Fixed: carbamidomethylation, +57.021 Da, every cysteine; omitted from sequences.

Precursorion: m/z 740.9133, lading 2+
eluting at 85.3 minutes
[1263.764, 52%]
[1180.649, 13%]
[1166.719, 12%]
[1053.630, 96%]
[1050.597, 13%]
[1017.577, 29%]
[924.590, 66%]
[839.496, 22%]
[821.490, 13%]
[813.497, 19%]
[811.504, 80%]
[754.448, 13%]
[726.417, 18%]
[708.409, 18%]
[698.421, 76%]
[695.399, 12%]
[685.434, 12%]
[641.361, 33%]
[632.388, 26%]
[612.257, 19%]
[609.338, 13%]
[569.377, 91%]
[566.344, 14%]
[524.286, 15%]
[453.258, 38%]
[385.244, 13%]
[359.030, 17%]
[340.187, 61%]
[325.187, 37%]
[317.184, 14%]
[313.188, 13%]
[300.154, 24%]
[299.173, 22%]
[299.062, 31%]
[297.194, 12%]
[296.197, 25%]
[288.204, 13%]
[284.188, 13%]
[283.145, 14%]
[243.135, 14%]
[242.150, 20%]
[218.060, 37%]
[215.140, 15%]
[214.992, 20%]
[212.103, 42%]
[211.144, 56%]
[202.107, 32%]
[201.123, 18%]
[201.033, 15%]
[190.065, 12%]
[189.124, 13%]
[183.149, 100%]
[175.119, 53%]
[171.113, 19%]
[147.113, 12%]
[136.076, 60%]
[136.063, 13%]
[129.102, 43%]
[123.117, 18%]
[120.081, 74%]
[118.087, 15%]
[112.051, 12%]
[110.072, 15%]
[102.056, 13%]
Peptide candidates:
1. GCPIELLEPAILR [0.99]
Mods: only the fixed ones
Chemical formula: C66H113N17O19S
Calculated monoisotopic mass: 1479.8119 Da
Bond coverage: 9 of 12
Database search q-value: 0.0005
Protein: 40S ribosomal protein S16 (Esi_0188_0002, D7FPA4)
Taxon: Ectocarpus siliculosus
Neutral mass: 1479.812 Da
Cleavage: one end was not made by the enzyme
Stretches of unproven order: G1-C2, P9-I11
Fragment matches:
  102.06 immonium E
  175.12 y1
  190.07 a2
  218.06 b2
  288.20 y2
  340.19 int PIE
  569.38 y5
  632.39 y11++
  695.40 int PIELLE
  698.42 y6
  811.50 y7
  924.59 y8
  1053.63 y9
  1166.72 y10
  1263.76 y11

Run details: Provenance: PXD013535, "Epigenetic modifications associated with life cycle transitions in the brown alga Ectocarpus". Derived from Ectocarpus siliculosus. The sample: strain: Ec32; material: histones from isolated nuclei; extract: acid-extracted histones, SDS-PAGE gel band, protease digest. The peptides result from digestion with trypsin. The instrument was Q Exactive HF-X, and the fragmentation method was HCD.